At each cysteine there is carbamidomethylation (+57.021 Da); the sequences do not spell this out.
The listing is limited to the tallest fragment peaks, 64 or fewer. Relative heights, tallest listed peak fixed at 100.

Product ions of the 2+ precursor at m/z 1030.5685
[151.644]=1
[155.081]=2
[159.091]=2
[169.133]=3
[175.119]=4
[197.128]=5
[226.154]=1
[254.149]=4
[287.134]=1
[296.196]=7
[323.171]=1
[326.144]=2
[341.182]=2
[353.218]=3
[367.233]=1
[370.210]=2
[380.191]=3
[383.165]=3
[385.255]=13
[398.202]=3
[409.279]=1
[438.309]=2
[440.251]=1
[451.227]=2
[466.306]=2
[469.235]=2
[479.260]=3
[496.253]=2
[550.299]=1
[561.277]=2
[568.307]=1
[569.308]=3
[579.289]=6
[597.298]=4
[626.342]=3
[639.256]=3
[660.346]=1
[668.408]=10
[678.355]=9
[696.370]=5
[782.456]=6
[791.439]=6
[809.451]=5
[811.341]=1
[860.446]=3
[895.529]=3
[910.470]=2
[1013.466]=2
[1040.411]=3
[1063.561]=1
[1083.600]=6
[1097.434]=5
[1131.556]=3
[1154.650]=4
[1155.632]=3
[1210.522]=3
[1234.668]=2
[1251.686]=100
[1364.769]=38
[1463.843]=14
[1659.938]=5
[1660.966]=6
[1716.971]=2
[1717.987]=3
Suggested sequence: GAAGSGPVVLPAGMINPSVPIR [near certain]
PTMs: none
Formula: C91H154N26O26S
Calculated mass: 2059.1248 Da
Matched intensity: 81%
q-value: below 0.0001
Neutral mass: 2059.122 Da
Residues whose order the peaks leave open: G1-S5, P7-V8, G13-M14, P17-V19, P20-I21
Labelled peaks:
int. GP	155.081
int. PV-CO	169.133
y1	175.119
int. PV	197.128
int. GPV	254.149
int. AAGS	287.134
int. PVV	296.196
b5-H2O	326.144
int. SGPV	341.182
int. GPVV	353.218
b6-H2O	383.165
y3	385.255
int. NPSV	398.202
int. PVVL	409.279
y11-NH3++	569.308
b8-H2O	579.289
b8	597.298
y12++	626.342
y6	668.408
b9-H2O	678.355
b9	696.370
y7	782.456
b10-H2O	791.439
b10	809.451
y8	895.529
y10	1083.600
y11	1154.650
y12-NH3	1234.668
y12	1251.686
y13	1364.769
y14	1463.843
y16	1659.938
y17	1716.971
y17 iso1	1717.987

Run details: The sample is from Mus musculus. Conditions of this sample: material: whole brain; genotype: wild type (Grb2 fl/fl control). Digestion enzyme: trypsin. Instrument: Q Exactive Plus, HCD.